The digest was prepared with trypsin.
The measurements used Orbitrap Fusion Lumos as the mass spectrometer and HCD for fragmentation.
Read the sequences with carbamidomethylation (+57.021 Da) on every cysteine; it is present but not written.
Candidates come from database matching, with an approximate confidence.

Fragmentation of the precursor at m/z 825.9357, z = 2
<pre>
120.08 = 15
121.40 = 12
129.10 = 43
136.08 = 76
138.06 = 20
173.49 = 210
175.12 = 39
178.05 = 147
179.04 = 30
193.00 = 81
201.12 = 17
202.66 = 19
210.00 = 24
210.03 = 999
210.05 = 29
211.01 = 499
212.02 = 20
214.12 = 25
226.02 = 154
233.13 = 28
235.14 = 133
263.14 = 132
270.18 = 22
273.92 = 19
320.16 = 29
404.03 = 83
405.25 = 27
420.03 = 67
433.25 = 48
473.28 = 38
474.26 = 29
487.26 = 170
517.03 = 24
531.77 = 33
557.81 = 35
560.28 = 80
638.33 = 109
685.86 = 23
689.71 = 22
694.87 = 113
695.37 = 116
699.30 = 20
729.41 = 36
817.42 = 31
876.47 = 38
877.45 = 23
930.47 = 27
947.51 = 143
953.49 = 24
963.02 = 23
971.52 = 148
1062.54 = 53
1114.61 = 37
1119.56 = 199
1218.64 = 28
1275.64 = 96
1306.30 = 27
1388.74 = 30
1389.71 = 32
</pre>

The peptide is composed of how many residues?
It has 15 residues.

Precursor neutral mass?
1649.857 Da; that is (m/z − 1.00728) times 2.

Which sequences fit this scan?
YVIGVGN[+0.9840]AFNKPQSR
Assignment confidence: 0.99

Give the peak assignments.
1119.56 [y(10)], 487.26 [y(4)], 947.51 [y(8)], 235.14 [a(2)], 263.14 [b(2)], 695.37 [b(13)^2], 694.87 [y(13)^2], 638.33 [y(12)^2], 1275.64 [y(12)], 560.28 [y(10)^2], 136.08 [imm Y], 1062.54 [y(9)], 433.25 [b(4)], 175.12 [y(1)], 876.47 [y(7)], 729.41 [y(6)], 531.77 [y(9)^2], 1389.71 [b(13)], 817.42 [p-NH3^2], 1388.74 [y(13)], 474.26 [y(8)^2], 1218.64 [y(11)], 930.47 [y(8)-NH3], 214.12 [int. GVG], 685.86 [y(13)-H2O^2], 270.18 [int. VIG], 120.08 [imm F]

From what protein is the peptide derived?
Integrin alpha-M (Itgam, P05555), residues 283 to 297; number of other genes with the same peptide: 6.

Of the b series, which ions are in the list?
b2, b4 and b13.

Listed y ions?
y1, y4, y6, y7, y8, y9, y10, y11, y12 and y13.

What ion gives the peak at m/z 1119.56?
For m/z 1119.56, the assignment is y(10): the last 10 residues (GNAFNKPQSR), charge 1+.